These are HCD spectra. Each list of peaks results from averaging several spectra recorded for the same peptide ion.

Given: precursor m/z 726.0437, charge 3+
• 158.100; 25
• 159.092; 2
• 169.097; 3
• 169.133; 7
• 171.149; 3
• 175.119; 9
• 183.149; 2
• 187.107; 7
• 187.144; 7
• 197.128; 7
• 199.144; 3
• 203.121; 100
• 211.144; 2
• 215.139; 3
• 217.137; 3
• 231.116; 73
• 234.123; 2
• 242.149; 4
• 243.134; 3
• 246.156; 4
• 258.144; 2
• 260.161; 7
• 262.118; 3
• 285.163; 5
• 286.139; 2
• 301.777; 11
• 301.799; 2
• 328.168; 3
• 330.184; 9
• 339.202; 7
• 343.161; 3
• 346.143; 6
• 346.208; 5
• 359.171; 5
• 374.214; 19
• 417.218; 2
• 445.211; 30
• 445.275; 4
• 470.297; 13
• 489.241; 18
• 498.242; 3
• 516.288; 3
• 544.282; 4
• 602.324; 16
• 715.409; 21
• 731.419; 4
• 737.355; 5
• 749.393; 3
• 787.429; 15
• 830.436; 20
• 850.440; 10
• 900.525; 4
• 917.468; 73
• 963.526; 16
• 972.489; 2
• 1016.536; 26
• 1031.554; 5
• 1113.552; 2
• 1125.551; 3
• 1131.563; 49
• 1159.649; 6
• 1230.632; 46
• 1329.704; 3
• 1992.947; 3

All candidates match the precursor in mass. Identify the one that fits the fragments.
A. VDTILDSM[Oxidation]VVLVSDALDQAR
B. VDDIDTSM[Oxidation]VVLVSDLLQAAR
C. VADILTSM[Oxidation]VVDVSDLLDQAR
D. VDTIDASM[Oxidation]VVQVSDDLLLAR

C

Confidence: confident
Peaks accounted for:
ion	m/z
y1	175.119
y2	246.156
y3	374.214
y4	489.241
y5	602.324
y6	715.409
y7	830.436
y8	917.468
y9	1016.536
y10	1131.563
y11	1230.632
y12	1329.704
b3	286.139
y10-H2O	1113.552
a3	258.144
internal-VS-H2O	169.097
internal-VV-CO	171.149
internal-VS	187.107
internal-LT-CO	187.144
internal-LT-H2O	197.128
internal-VV	199.144
internal-LT	215.139